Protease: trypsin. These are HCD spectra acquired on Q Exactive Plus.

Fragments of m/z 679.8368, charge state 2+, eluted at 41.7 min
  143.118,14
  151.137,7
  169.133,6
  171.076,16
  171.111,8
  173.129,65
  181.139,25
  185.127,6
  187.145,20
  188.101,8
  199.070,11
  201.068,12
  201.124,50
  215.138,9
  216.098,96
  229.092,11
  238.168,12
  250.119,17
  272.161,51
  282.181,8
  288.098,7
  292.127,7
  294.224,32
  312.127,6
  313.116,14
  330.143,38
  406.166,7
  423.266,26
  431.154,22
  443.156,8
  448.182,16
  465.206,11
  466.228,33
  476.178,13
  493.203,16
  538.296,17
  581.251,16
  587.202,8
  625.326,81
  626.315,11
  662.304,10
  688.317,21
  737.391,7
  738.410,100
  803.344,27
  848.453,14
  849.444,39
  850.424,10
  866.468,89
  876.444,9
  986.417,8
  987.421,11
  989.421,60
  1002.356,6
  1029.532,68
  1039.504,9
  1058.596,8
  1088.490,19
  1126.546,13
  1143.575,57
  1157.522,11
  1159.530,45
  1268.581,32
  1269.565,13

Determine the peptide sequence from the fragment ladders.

Since the precursor at m/z 679.8368 has charge 2+, its neutral mass is 1357.659 Da.

The y series is read from the C-terminus and starts from water plus a proton (19.018):
y1 181.139: +162.121 = R(+6.02)
y2 294.224: +113.085 = L/I
y3 423.266: +129.042 = E
y4 538.296: +115.030 = D
y5 625.326: +87.030 = S
y6 738.410: +113.084 = L/I
y7 866.468: +128.058 = Q
y8 1029.532: +163.064 = Y
y9 1143.575: +114.043 = N
Gap between the last y ion and the whole peptide (MH+): 215.09 = a gap that may be N + T, or Q + S (this step gives no order)

In the b series, reading runs from the N-terminus and begins at a proton (1.007):
b2 216.098: +215.091 = a gap that may be N + T, or Q + S (this step gives no order)
b3 330.143: +114.045 = N
b4 493.203: +163.060 = Y

What the steps support is [gap 215.091]NYQLSDELR(+6); they leave the rest open. Read L as L or I.

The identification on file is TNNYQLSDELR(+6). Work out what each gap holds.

215.091 Da is TN, whose residues add up to 215.091.
Calculated mass 1357.657 Da; observed 1357.659 Da.

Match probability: 99%
Assigned peaks:
173.129  int. LS-CO
181.139  y1
188.101  a2
199.070  b2-NH3
201.124  int. LS
216.098  b2
229.092  int. NN
292.127  int. YQ
294.224  y2
312.127  b3-H2O
313.116  b3-NH3
330.143  b3
423.266  y3
476.178  b4-NH3
493.203  b4
538.296  y4
625.326  y5
738.410  y6
848.453  y7-H2O
849.444  y7-NH3
866.468  y7
1029.532  y8
1126.546  y9-NH3
1143.575  y9